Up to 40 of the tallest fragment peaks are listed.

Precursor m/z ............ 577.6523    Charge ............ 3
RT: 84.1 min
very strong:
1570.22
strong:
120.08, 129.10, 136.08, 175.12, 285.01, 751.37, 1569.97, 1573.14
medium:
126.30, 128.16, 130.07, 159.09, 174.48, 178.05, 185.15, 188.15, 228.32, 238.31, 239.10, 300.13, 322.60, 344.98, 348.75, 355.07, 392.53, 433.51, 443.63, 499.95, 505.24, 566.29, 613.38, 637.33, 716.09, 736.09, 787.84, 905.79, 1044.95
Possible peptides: {"NGQILVELINAVYER": "high, 90%"}
PTMs: none
Chemical formula: C77H127N21O24
Calculated mass: 1729.9363 Da
Precursor error: -0.7 ppm
Backbone bonds with an ion: 5 of 14
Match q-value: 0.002
Species: Schistosoma mansoni
Measured neutral mass: 1729.935 Da
Order not shown by the fragments: N1-Q3, I4-I9, V12-E14
Fragment matches: 751.37 y6, 136.08 immonium Y, 175.12 y1, 637.33 y5, 300.13 b3, 566.29 y4

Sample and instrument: This sample is of Schistosoma mansoni origin. Experimental condition: material: esophageal fragment; time: adult, 45 days after mouse infection. The digesting enzyme was trypsin.